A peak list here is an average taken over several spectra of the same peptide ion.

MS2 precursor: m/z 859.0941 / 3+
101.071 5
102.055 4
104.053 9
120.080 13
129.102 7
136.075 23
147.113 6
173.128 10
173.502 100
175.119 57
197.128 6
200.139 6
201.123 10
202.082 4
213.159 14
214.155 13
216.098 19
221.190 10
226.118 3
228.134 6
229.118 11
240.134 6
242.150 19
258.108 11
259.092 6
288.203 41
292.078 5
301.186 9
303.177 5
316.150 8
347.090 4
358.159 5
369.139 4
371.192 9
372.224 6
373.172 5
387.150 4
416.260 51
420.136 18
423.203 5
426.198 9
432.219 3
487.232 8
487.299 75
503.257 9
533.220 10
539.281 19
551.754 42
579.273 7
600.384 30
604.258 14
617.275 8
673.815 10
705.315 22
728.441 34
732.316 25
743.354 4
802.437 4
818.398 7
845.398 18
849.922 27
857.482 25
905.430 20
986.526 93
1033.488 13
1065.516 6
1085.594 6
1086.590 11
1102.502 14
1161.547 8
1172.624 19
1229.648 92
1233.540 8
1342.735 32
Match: C[Carbamidomethyl]MQLAQIQEMIGSVEEQLAQLR (very strong, 99%)
Modifications: carbamidomethylation on C1
Theoretical neutral mass: 2574.2604 Da
Matched intensity: 61%
Protein match: Keratin, type I cytoskeletal 14 (KRT14, P02533)
Position in protein: 367-388
Taxon: Homo sapiens
Peak identities: {"y8": 986.526, "y11": 1229.648, "y4": 487.299, "y1": 175.119, "y3": 416.260, "y2": 288.203, "y6": 728.441, "y12": 1342.735, "y5": 600.384, "b6": 732.316, "y7": 857.482, "QL internal": 242.150, "y10": 1172.624, "b7": 845.398, "b3": 420.136, "b5": 604.258, "b9": 1102.502, "QL-CO internal": 214.155, "QE internal": 258.108, "VE internal": 229.118, "VE-CO internal": 201.123, "b4": 533.220, "Imm-M": 104.053, "IQE internal": 371.192, "SVE internal": 316.150, "b10": 1233.540, "y9": 1085.594, "EE internal": 259.092, "Imm-Q": 101.071, "GSVE internal": 373.172, "b2": 292.078, "VEE internal": 358.159, "EEQ internal": 387.150, "EEQ-H2O internal": 369.139, "Imm-E": 102.055}

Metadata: The analysed material came from Homo sapiens. The technique used to fragment the peptides was HCD.